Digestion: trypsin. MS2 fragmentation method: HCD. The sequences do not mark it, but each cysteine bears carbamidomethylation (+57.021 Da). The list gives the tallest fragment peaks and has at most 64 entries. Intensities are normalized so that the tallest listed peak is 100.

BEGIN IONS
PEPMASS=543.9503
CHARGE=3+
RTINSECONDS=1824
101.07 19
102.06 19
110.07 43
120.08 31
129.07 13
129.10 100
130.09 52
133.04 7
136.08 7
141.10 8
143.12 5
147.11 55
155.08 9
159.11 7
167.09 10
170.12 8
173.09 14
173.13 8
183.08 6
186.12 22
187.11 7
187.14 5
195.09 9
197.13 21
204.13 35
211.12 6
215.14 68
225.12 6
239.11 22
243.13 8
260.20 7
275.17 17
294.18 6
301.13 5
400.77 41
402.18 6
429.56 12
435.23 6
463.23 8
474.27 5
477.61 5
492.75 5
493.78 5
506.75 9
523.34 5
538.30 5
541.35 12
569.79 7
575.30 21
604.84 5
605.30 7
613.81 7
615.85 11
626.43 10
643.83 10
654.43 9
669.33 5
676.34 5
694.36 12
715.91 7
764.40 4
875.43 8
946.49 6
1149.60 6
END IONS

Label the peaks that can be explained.
101.07 [imm(Q)], 102.06 [a_1], 110.07 [imm(H)], 129.07 [internal-AG], 129.10 [y_1-H2O], 130.09 [y_1-NH3], 136.08 [imm(Y)], 147.11 [y_1], 186.12 [y_2-H2O], 187.11 [y_2-NH3], 204.13 [y_2], 211.12 [internal-TH-CO], 215.14 [a_2], 225.12 [b_2-H2O], 239.11 [internal-TH], 243.13 [b_2], 275.17 [y_3], 301.13 [internal-HY], 402.18 [internal-THY], 429.56 [y_12 3+], 463.23 [b_4-H2O], 474.27 [y_5], 493.78 [y_10 2+], 569.79 [b_10-H2O 2+], 575.30 [y_11 2+], 605.30 [b_11-H2O 2+], 643.83 [y_12 2+], 669.33 [b_12-H2O 2+], 694.36 [y_13 2+], 1149.60 [y_11]

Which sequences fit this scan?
{"EITHYIRGGEAQAGK": "99%"}